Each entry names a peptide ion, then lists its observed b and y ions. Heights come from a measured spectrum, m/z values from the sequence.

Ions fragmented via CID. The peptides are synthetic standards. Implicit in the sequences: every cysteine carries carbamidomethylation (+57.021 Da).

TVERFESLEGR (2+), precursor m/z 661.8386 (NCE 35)
201.123 [21] <b2>,
232.140 [485] <y2>,
330.166 [31] <b3>,
361.183 [52] <y3>,
419.209 [21] <y7(2+)>,
425.209 [10] <b7(2+)>,
474.267 [62] <y4>,
486.267 [113] <b4>,
497.259 [608] <y8(2+)>,
546.272 [21] <b9(2+)>,
561.299 [495] <y5>,
574.783 [21] <b10(2+)>,
611.315 [52] <y10(2+)>,
633.336 [124] <b5>,
690.342 [124] <y6>,
762.378 [402] <b6>,
837.410 [351] <y7>,
849.410 [72] <b7>,
962.494 [175] <b8>,
1091.537 [1000] <b9>,
1122.554 [10] <y9>,
1148.558 [134] <b10>

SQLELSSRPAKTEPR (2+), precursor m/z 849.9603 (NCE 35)
272.172 [500] <y2>,
329.182 [20] <b3>,
401.214 [10] <y3>,
458.225 [40] <b4>,
502.262 [30] <y4>,
521.294 [20] <y9(2+)>,
564.810 [20] <y10(2+)>,
571.309 [20] <b5>,
621.352 [170] <y11(2+)>,
630.357 [30] <y5>,
649.857 [10] <b12(2+)>,
658.341 [10] <b6>,
685.873 [30] <y12(2+)>,
714.378 [20] <b13(2+)>,
742.415 [40] <y13(2+)>,
745.373 [10] <b7>,
798.447 [360] <y7>,
806.444 [40] <y14(2+)>,
901.474 [210] <b8>,
954.548 [10] <y8>,
1041.580 [20] <y9>,
1069.564 [50] <b10>,
1128.612 [20] <y10>,
1197.659 [60] <b11>,
1298.706 [30] <b12>,
1427.749 [1000] <b13>,
1524.802 [30] <b14>

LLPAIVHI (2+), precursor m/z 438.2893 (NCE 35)
227.175 [230] <b2>,
324.228 [20] <b3>,
325.205 [1000] <y6(2+)>,
372.742 [20] <b7(2+)>,
381.747 [20] <y7(2+)>,
649.403 [540] <y6>,
744.477 [10] <b7>

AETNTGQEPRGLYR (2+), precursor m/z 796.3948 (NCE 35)
302.135 [10] <b3>,
338.182 [30] <y2>,
416.178 [20] <b4>,
451.266 [20] <y3>,
508.288 [160] <y4>,
509.775 [40] <y8(2+)>,
517.225 [20] <b5>,
538.286 [50] <y9(2+)>,
571.265 [10] <b11(2+)>,
588.810 [70] <y10(2+)>,
645.831 [70] <y11(2+)>,
696.355 [1000] <y12(2+)>,
702.305 [60] <b7>,
760.876 [20] <y13(2+)>,
761.442 [830] <y6>,
831.348 [60] <b8>,
890.484 [10] <y7>,
1075.564 [20] <y9>,
1084.502 [90] <b10>,
1141.523 [20] <b11>,
1254.607 [40] <b12>,
1417.671 [160] <b13>

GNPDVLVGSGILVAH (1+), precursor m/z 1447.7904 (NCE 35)
439.266 [81] <y4>,
483.220 [81] <b5>,
552.350 [65] <y5>,
596.304 [177] <b6>,
609.372 [194] <y6>,
695.372 [258] <b7>,
696.404 [323] <y7>,
752.394 [161] <b8>,
753.425 [1000] <y8>,
839.426 [339] <b9>,
852.494 [258] <y9>,
896.447 [97] <b10>,
965.578 [290] <y10>,
1009.531 [387] <b11>,
1064.646 [323] <y11>,
1122.615 [500] <b12>,
1179.673 [161] <y12>,
1221.684 [274] <b13>,
1276.726 [919] <y13>,
1292.721 [97] <b14>,
1390.769 [16] <y14>

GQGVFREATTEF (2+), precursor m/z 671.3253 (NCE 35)
243.109 [30] <b3>,
295.129 [80] <y2>,
342.177 [70] <b4>,
396.177 [130] <y3>,
423.217 [20] <b8(2+)>,
427.206 [30] <y7(2+)>,
473.741 [40] <b9(2+)>,
489.246 [60] <b5>,
497.224 [200] <y4>,
500.740 [40] <y8(2+)>,
524.265 [100] <b10(2+)>,
550.275 [80] <y9(2+)>,
568.261 [110] <y5>,
578.785 [90] <y10(2+)>,
588.786 [1000] <b11(2+)>,
642.815 [180] <y11(2+)>,
645.347 [210] <b6>,
697.304 [60] <y6>,
774.389 [170] <b7>,
845.426 [500] <b8>,
853.405 [140] <y7>,
946.474 [380] <b9>,
1000.473 [320] <y8>,
1047.522 [400] <b10>,
1099.542 [30] <y9>,
1156.563 [230] <y10>,
1176.564 [60] <b11>

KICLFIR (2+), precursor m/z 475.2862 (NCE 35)
175.119 [60] <y1>,
242.186 [50] <b2>,
288.203 [30] <y2>,
354.697 [10] <y5(2+)>,
402.217 [20] <b3>,
411.239 [30] <y6(2+)>,
435.271 [100] <y3>,
515.301 [20] <b4>,
548.355 [160] <y4>,
662.369 [20] <b5>,
708.386 [1000] <y5>,
775.453 [70] <b6>,
821.470 [650] <y6>

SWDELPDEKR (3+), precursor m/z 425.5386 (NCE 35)
216.632 [20] <y3(2+)>,
274.119 [170] <b2>,
322.672 [30] <y5(2+)>,
379.214 [60] <y6(2+)>,
389.146 [20] <b3>,
443.735 [50] <y7(2+)>,
501.249 [1000] <y8(2+)>,
594.288 [40] <y9(2+)>,
644.336 [30] <y5>

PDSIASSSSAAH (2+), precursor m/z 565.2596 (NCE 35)
213.087 [185] <b2>,
227.114 [62] <y2>,
298.151 [62] <y3>,
300.119 [169] <b3>,
359.162 [31] <y8(2+)>,
385.183 [231] <y4>,
413.203 [154] <b4>,
459.220 [215] <y10(2+)>,
472.215 [261] <y5>,
484.240 [292] <b5>,
516.733 [169] <y11(2+)>,
559.247 [108] <y6>,
571.272 [31] <b6>,
646.279 [508] <y7>,
658.304 [62] <b7>,
717.316 [1000] <y8>,
745.336 [108] <b8>,
830.400 [154] <y9>,
903.405 [31] <b10>,
917.432 [800] <y10>,
974.443 [46] <b11>,
1032.459 [62] <y11>

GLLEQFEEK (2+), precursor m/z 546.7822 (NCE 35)
171.113 [70] <b2>,
276.155 [100] <y2>,
284.197 [180] <b3>,
405.198 [120] <y3>,
413.239 [160] <b4>,
461.729 [1000] <y7(2+)>,
518.271 [30] <y8(2+)>,
552.266 [160] <y4>,
680.325 [410] <y5>,
688.366 [100] <b6>,
809.368 [720] <y6>,
817.409 [110] <b7>,
922.452 [470] <y7>,
946.452 [130] <b8>

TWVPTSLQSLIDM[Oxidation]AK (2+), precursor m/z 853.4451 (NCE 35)
288.134 [180] <b2>,
365.185 [20] <y3>,
387.203 [140] <b3>,
480.212 [60] <y4>,
593.296 [40] <y5>,
660.347 [740] <y12(2+)>,
706.380 [20] <y6>,
709.882 [370] <y13(2+)>,
785.419 [30] <b7>,
793.412 [80] <y7>,
913.478 [20] <b8>,
921.471 [60] <y8>,
1034.555 [40] <y9>,
1113.594 [20] <b10>,
1121.587 [50] <y10>,
1222.635 [20] <y11>,
1226.678 [40] <b11>,
1319.688 [1000] <y12>,
1341.705 [10] <b12>,
1418.756 [80] <y13>,
1559.777 [10] <b14>

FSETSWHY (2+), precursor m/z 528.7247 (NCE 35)
182.081 [243] <y1>,
235.108 [432] <b2>,
296.629 [41] <y4(2+)>,
319.140 [122] <y2>,
347.153 [54] <y5(2+)>,
364.150 [81] <b3>,
411.674 [27] <y6(2+)>,
438.188 [419] <b7(2+)>,
455.190 [41] <y7(2+)>,
465.198 [162] <b4>,
505.219 [351] <y3>,
552.230 [41] <b5>,
592.251 [432] <y4>,
693.299 [716] <y5>,
738.309 [14] <b6>,
822.342 [1000] <y6>,
875.368 [567] <b7>,
909.374 [297] <y7>